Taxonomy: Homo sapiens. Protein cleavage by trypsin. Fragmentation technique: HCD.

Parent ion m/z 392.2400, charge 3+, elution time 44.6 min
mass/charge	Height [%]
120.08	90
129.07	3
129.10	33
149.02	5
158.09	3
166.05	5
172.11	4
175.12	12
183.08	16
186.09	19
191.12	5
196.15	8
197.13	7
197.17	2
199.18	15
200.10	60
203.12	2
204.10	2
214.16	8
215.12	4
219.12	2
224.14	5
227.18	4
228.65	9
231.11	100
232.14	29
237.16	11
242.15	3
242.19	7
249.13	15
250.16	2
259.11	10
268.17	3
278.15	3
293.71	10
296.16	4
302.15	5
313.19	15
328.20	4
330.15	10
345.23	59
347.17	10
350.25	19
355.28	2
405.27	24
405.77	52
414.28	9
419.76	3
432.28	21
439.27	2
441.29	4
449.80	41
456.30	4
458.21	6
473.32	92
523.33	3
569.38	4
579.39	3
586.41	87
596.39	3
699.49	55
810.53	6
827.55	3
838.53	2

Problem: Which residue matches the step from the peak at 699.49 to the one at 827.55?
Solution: Subtraction gives 128.06, which matches the residue mass of glutamine (Q) (128.06).

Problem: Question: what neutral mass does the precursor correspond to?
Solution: Take the m/z, subtract 1.00728, multiply what remains by 3, and you get 1173.698 Da.

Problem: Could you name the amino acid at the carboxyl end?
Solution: Arginine (R).

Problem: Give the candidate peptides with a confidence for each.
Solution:
  EFAQIIKIGR [confident, 99%]

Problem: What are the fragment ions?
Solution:
| m/z | ion |
|---|---|
| 120.08 | imm F |
| 158.09 | y1-NH3 |
| 172.11 | internal-AQ-CO |
| 175.12 | y1 |
| 191.12 | internal-FA-CO |
| 199.18 | internal-II-CO |
| 200.10 | internal-AQ |
| 214.16 | internal-QI-CO |
| 215.12 | y2-NH3 |
| 219.12 | internal-FA |
| 227.18 | internal-II |
| 228.65 | y4-NH3(2+) |
| 232.14 | y2 |
| 237.16 | y4(2+) |
| 242.15 | internal-QI |
| 242.19 | internal-IK |
| 249.13 | a2 |
| 259.11 | b2-H2O |
| 293.71 | y5(2+) |
| 313.19 | internal-AQI |
| 328.20 | y3-NH3 |
| 330.15 | b3-H2O |
| 345.23 | y3 |
| 347.17 | internal-FAQ |
| 350.25 | y6(2+) |
| 405.77 | y7-NH3(2+) |
| 414.28 | y7(2+) |
| 441.29 | y8-NH3(2+) |
| 449.80 | y8(2+) |
| 456.30 | y4-NH3 |
| 458.21 | b4-H2O |
| 473.32 | y4 |
| 523.33 | y9(2+) |
| 569.38 | y5-NH3 |
| 586.41 | y5 |
| 699.49 | y6 |
| 810.53 | y7-NH3 |
| 827.55 | y7 |

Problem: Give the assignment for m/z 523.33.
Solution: The identity of the m/z 523.33 peak is y9(2+): the last 9 residues (FAQIIKIGR), charge 2+.

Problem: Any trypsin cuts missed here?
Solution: 1, on the C-terminal side of K7.

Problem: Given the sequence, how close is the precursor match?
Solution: Error +9.5 ppm vs. calculated m/z 392.2363.